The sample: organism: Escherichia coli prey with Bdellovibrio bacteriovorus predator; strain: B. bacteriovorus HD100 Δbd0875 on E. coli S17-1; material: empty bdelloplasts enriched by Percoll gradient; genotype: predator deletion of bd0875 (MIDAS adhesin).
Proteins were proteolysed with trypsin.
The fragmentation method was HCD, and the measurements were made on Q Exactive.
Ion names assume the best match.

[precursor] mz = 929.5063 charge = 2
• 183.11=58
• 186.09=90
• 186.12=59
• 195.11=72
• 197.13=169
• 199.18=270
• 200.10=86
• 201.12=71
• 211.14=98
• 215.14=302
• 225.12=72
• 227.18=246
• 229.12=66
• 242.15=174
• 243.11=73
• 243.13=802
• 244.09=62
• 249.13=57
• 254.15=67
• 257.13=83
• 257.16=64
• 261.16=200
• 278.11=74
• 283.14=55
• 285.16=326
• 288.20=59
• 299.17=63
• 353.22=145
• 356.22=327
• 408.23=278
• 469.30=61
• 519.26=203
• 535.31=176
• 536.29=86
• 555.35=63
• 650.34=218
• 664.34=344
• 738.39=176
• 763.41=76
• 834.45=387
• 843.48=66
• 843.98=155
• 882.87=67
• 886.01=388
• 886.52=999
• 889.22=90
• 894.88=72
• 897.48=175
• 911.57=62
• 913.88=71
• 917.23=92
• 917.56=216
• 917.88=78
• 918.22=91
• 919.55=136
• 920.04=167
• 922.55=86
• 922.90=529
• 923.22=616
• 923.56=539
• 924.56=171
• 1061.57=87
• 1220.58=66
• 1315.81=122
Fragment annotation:
  261.16 y3 +GGK
  408.23 y4 +F
  536.29 y5 +Q
  664.34 y7 +GA
  834.45 y9 +GL
  1061.57 y11 +NL
  243.13 b2 +EL
  356.22 b3 +L
  469.30 b4 +I
  186.12 y2-H2O
  519.26 y5-NH3
  225.12 b2-H2O
  215.14 a2
  242.15 int(LGA)
  257.13 int(GAQ)
  285.16 int(NLG)
  299.17 int(GLGA)
Match: ELLIEAQNLGLGAQFGGK
Probability correct: 99%
Modifications: none
Chemical formula: C83H136N22O26
Monoisotopic mass: 1856.9996 Da
Intensity explained: 34%
Bonds covered: 9 of 17
Precursor neutral mass: 1856.998 Da
Stretches of unproven order: E1-L2, E5-Q7, N8-L9, G10-L11, G12-A13, G16-K18